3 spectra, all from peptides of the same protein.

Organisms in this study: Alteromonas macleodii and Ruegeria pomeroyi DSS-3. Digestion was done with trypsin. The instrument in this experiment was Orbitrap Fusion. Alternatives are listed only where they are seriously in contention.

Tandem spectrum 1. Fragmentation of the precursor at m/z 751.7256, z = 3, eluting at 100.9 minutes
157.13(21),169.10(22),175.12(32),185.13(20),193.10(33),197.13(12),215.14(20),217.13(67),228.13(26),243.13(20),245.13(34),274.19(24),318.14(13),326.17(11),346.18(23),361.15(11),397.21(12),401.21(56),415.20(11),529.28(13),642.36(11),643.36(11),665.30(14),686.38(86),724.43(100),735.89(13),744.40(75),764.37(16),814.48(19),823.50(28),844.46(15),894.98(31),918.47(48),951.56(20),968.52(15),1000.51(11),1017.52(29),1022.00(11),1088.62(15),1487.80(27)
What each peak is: 175.12 y1, 193.10 a2, 197.13 internal VP, 217.13 internal PF-CO, 228.13 internal QV, 245.13 internal PF, 318.14 b3, 346.18 internal PFT, 401.21 y3, 643.36 y11-H2O++, 665.30 internal PSTNHQ, 724.43 y6, 735.89 y13-NH3++, 744.40 y13++, 823.50 y7, 844.46 y15++, 894.98 y16++, 918.47 b17-NH3++, 951.56 y8, 968.52 y17++, 1088.62 y9, 1487.80 y13
Plausible peptides:
- GYPFTSLPSTNHQVPLIPER	0.99

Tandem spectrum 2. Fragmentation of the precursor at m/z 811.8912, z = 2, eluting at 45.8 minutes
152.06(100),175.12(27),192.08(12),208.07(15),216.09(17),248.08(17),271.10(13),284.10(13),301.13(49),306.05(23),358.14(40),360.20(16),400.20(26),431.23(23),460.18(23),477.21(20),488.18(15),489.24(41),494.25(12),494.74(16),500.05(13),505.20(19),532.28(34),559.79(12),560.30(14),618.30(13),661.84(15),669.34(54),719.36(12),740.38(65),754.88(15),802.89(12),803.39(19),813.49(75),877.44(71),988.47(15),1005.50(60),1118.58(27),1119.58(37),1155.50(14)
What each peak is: 175.12 y1, 358.14 b4, 360.20 y4, 431.23 y5, 477.21 a5, 488.18 b5-NH3, 494.25 y10-H2O++, 494.74 y10-NH3++, 505.20 b5, 532.28 y6, 559.79 y11++, 560.30 y11++ M+1, 661.84 y13++, 669.34 y7, 740.38 y8, 802.89 prec-H2O++, 803.39 prec-H2O++ M+1, 877.44 y9, 988.47 y10-NH3, 1005.50 y10, 1118.58 y11, 1119.58 y11 M+1
Plausible peptides:
- DANGFIQHAHTAGGAR	0.99

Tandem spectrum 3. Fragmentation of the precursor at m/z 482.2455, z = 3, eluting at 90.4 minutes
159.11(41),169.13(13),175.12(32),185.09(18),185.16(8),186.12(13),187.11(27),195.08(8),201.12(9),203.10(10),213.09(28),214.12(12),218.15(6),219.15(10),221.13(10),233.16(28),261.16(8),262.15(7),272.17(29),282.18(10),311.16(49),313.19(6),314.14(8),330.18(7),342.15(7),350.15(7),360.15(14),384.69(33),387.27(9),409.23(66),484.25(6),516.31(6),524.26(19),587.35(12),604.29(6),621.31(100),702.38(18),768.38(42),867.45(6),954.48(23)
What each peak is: 159.11 internal SV-CO, 175.12 y1, 187.11 internal SV, 201.12 internal IS, 203.10 a2, 213.09 b2-H2O, 233.16 internal FI-CO, 261.16 internal FI, 272.17 y2, 311.16 y5++, 350.15 internal PDH, 360.15 b3-H2O, 384.69 y6++, 409.23 y3, 524.26 y4, 604.29 y5-NH3, 621.31 y5, 768.38 y6, 867.45 y7, 954.48 y8
Plausible peptides:
- ETFISVFPDHPR	0.99

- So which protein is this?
  Ser/Thr protein phosphatase family protein (SPO1176, Q5LU82, Ruegeria pomeroyi).

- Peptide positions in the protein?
  ETFISVFPDHPR (84-95), DANGFIQHAHTAGGAR (96-111), GYPFTSLPSTNHQVPLIPER (204-223).

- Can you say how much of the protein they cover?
  Sequence coverage: 48/258 residues, 19%.